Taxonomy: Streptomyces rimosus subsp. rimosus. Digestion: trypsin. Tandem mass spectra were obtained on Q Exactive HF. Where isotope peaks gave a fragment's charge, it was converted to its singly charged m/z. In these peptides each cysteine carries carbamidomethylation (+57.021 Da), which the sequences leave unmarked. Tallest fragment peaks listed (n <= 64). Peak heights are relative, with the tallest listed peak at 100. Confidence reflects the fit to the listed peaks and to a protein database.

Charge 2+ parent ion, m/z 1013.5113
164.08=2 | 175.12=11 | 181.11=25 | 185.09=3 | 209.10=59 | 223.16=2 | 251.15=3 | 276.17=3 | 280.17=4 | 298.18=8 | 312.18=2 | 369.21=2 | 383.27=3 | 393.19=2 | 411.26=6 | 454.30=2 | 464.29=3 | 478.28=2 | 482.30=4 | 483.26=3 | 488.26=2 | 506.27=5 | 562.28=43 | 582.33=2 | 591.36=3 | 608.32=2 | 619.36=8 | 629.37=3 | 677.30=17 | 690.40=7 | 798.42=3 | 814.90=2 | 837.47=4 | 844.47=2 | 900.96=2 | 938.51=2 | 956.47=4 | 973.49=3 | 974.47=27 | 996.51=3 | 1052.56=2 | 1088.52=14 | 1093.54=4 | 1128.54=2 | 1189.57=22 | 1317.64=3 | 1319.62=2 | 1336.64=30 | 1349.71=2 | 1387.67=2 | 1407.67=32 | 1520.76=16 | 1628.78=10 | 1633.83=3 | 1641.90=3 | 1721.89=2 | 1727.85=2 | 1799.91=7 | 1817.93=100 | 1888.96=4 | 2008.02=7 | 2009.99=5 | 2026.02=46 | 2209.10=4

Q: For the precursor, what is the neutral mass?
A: 2025.008 Da, from (m/z − 1.00728) × 2.

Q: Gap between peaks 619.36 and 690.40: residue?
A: The residue mass of alanine (A) is 71.04, which matches the gap of 71.04.

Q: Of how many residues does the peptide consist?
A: Residues: 18.

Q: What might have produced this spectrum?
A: {"HAPSLLAFTNPTVN(+0.98)SYHR": "near certain"}

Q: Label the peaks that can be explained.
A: 175.12: y1, 312.18: y2, 562.28: y4, 677.30: y5, 974.47: y8, 1088.52: y9, 1189.57: y10, 1336.64: y11, 1407.67: y12, 1520.76: y13, 1633.83: y14, 1817.93: y16, 1888.96: y17, 209.10: b2, 393.19: b4, 506.27: b5, 619.36: b6, 690.40: b7, 837.47: b8, 938.51: b9, 1052.56: b10, 956.47: y8-H2O, 1319.62: y11-NH3, 1799.91: y16-H2O, 900.96: y16-NH3²⁺, 488.26: b5-H2O, 181.11: a2, 478.28: a5, 591.36: a6, 2026.02: precursor, 185.09: PS internal, 280.17: PSL-H2O internal, 298.18: PSL internal, 369.21: APSL internal, 411.26: PSLL internal, 482.30: PSLLA internal, 629.37: PSLLAF internal

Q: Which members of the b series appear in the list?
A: b2, b4, b5, b6, b7, b8, b9 and b10.

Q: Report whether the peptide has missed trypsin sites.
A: Zero missed sites.